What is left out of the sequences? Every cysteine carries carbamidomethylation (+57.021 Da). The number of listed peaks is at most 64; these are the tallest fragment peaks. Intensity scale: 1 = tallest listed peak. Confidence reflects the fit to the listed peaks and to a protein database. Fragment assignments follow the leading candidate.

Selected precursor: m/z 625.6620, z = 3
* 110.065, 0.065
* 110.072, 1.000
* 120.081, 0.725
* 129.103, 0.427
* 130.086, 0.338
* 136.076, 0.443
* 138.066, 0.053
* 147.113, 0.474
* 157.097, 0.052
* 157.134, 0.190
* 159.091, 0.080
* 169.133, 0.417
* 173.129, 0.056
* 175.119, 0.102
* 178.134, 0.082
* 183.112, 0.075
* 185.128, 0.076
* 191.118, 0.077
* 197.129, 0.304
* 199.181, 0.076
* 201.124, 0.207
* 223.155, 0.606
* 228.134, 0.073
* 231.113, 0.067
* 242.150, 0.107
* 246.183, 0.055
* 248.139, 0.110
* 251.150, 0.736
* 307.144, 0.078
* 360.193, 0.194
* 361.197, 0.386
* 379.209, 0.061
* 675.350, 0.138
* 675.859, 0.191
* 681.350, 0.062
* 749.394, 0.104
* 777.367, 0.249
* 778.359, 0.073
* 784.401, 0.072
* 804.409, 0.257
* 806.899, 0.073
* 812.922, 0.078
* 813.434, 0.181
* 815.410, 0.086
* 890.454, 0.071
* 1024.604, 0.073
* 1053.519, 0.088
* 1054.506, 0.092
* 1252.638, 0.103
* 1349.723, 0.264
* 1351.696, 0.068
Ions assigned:
immonium H	110.072
immonium F	120.081
y1-H2O	129.103
y1-NH3	130.086
y1	147.113
a2	223.155
int(LQ)	242.150
y2	246.183
b2	251.150
b3-H2O	361.197
b3	379.209
y12 2+	675.350
y14-NH3 2+	804.409
b14-NH3 2+	806.899
y14 2+	812.922
b14 2+	815.410
y11	1252.638
y12	1349.723
Top hit: HLQFPSFADRLETSVK
Confidence in the match: very likely, 90%
Formula: C85H131N23O25; Monoisotopic mass: 1873.9686 Da; Share of listed intensity explained: 58%; Bond coverage: 6 of 15; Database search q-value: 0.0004; Neutral mass: 1873.964 Da

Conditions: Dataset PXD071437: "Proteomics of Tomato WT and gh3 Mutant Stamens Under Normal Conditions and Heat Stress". Organism of origin: Solanum lycopersicum. Conditions of this sample: strain: Micro-Tom; material: stamens from 10 mm floral buds. Protease for the digest: trypsin. Which instrument? Q Exactive.